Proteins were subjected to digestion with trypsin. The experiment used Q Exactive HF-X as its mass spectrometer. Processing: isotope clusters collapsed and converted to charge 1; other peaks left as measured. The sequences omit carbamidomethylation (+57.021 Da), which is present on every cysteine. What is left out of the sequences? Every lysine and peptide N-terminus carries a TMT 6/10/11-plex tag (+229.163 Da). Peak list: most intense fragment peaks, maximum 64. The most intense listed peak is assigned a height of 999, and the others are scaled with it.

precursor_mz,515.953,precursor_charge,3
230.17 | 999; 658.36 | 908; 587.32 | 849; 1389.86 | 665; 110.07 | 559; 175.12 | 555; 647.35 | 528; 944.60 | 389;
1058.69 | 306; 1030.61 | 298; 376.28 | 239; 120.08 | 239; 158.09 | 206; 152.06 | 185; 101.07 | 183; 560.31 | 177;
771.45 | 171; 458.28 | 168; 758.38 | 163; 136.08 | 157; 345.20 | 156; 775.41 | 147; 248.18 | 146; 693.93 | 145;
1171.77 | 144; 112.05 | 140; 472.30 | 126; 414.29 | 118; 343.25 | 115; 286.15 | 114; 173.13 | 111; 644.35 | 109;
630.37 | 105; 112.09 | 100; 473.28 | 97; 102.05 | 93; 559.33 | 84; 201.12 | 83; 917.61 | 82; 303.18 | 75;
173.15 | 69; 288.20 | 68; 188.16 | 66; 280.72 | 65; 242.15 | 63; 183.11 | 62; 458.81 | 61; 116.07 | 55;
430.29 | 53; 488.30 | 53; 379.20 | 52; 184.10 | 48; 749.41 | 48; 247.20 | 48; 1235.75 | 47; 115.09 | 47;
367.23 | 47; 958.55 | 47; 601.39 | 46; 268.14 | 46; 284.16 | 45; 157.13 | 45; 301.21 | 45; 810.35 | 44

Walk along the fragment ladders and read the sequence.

Precursor (3+) at m/z 515.953: neutral mass 1544.837 Da.

y ions, from the C-terminus, starting at water plus a proton (19.018):
y1 175.12: +156.10 = R
y2 303.18: +128.06 = Q
y4 473.28: +170.10 = tentatively A + V, or G + L/I, order unknown
y5 560.31: +87.03 = S
y6 647.35: +87.04 = S
y7 775.41: +128.06 = Q
From the last y ion to the whole peptide (MH+): 770.43 = unidentified residues

b ions: N-terminus first, starting mass one proton (1.007):
b1 345.20: +344.19 = D with the terminal +229.16
b2 458.28: +113.08 = L/I
b3 587.32: +129.04 = E
b4 658.36: +71.04 = A
b5 771.45: +113.09 = L/I

Sequence with mass gaps: DLEALQSS{170.10}QR. Each L may be isoleucine.

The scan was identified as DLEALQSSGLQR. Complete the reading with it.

GL weighs 170.106, for the gap of 170.10.
Whole peptide: calculated 1544.836 Da, measured 1544.837.

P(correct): 0.99
Labelled peaks: imm. Q = 101.07, imm. E = 102.05, imm. R-NH3 = 112.09, y1-NH3 = 158.09, y1 = 175.12, whole tag = 230.17, y2-NH3 = 286.15, y2 = 303.18, b1 = 345.20, y7-H2O++ = 379.20, a2 = 430.29, b2 = 458.28, y4 = 473.28, a3 = 559.33, y5 = 560.31, b3 = 587.32, a4 = 630.37, y6 = 647.35, b4 = 658.36, y7-NH3 = 758.38, b5 = 771.45, y7 = 775.41